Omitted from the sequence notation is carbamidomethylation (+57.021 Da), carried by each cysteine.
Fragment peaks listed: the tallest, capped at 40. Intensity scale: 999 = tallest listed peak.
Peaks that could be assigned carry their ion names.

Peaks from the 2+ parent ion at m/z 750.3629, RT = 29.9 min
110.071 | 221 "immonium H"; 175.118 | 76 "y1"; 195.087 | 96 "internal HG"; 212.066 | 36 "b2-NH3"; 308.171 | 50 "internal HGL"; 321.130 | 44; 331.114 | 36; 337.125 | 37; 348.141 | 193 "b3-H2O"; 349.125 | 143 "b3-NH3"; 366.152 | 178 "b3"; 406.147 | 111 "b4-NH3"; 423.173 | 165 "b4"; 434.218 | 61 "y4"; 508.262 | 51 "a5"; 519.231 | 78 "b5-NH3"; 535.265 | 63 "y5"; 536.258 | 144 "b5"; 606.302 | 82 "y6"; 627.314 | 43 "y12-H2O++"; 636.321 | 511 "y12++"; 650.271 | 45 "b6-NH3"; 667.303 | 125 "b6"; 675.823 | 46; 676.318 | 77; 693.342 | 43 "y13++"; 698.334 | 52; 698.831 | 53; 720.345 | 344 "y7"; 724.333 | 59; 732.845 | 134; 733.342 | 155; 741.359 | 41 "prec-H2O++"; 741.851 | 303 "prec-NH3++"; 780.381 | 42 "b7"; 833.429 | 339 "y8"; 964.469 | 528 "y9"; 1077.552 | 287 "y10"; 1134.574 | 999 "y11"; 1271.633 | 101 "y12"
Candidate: NNHGLMINATGMAR [0.99]
Elemental formula: C60H102N22O19S2
Precursor error: -1.4 ppm
Bonds covered: 11 of 13
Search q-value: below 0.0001

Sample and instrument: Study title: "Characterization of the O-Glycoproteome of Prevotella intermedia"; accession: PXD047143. In terms of species, the sample is from Prevotella intermedia ATCC 25611 = DSM 20706. Recorded for this sample: strain: ATCC 25611. Peptides were generated by digestion with trypsin. The experiment used Orbitrap Fusion Lumos as its mass spectrometer.